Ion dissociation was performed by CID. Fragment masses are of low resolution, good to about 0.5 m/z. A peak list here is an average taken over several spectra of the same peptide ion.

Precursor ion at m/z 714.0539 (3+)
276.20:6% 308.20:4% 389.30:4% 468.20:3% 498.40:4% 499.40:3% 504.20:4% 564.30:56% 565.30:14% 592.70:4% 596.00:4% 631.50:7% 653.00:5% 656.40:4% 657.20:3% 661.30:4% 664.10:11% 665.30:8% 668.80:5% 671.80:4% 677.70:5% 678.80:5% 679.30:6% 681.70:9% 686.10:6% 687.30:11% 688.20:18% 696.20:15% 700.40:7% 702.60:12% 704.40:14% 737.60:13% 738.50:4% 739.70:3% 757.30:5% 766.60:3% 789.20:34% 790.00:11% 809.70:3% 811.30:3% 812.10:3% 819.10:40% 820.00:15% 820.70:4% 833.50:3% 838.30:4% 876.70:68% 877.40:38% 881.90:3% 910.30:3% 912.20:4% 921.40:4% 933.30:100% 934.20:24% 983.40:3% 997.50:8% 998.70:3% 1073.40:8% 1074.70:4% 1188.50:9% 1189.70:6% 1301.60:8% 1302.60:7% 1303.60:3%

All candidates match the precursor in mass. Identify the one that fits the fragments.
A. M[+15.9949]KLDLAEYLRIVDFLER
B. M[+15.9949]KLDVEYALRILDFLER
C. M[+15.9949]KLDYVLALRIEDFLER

(C)

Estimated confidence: 99%
Peak identities:
- 276.20: b2
- 389.30: b3
- 504.20: b4
- 564.30: y4
- 565.30: y4 isotope
- 596.00: y9 2+
- 631.50: y10 2+
- 661.30: y5-H2O
- 679.30: y5
- 688.20: y11 2+
- 737.60: y12 2+
- 789.20: b13 2+
- 819.10: y13 2+
- 876.70: y14 2+
- 921.40: y7
- 933.30: y15 2+